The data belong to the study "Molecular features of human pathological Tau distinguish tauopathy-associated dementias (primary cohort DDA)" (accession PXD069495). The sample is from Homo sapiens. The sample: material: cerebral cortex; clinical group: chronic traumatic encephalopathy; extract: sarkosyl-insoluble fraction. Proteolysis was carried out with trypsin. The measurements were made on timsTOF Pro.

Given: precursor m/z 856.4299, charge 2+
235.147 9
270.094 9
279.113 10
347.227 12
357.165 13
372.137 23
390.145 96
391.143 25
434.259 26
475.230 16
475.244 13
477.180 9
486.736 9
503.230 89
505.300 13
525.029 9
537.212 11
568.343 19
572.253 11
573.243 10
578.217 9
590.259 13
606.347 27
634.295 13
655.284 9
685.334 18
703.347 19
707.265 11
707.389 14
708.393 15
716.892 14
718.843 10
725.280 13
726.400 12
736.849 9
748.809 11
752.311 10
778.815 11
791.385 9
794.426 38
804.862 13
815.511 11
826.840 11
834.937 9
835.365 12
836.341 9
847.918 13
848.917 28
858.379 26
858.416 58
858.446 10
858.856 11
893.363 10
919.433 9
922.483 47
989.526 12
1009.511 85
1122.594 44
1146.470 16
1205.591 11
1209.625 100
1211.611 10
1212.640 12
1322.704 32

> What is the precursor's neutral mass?
The m/z less the proton mass (1.00728), all multiplied by 2, is 1710.845 Da.

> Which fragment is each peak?
mz,ion
347.227,y3
372.137,b3-H2O
390.145,b3
434.259,y4
475.230,a4
503.230,b4
505.300,y5
572.253,b5-H2O
573.243,b5-NH3
590.259,b5
606.347,y6
685.334,b6-H2O
703.347,b6
707.389,y7
716.892,y14-H2O^2+
794.426,y8
847.918,precursor-NH3^2+
922.483,y9
1009.511,y10
1122.594,y11
1209.625,y12
1322.704,y13

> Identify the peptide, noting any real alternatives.
C(pam)SQISLSQSTTASLSK (prob. 99%)

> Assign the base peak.
m/z: 1209.625 | Ion: y12 | Description: the last 12 residues (SLSQSTTASLSK), charge 1+

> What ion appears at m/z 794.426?
The ion y8 accounts for m/z 794.426: the last 8 residues (STTASLSK), charge 1+.

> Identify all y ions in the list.
y3, y4, y5, y6, y7, y8, y9, y10, y11, y12 and y13.

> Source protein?
Exopolyphosphatase PRUNE1 (PRUNE1, Q86TP1), residues 437 to 452.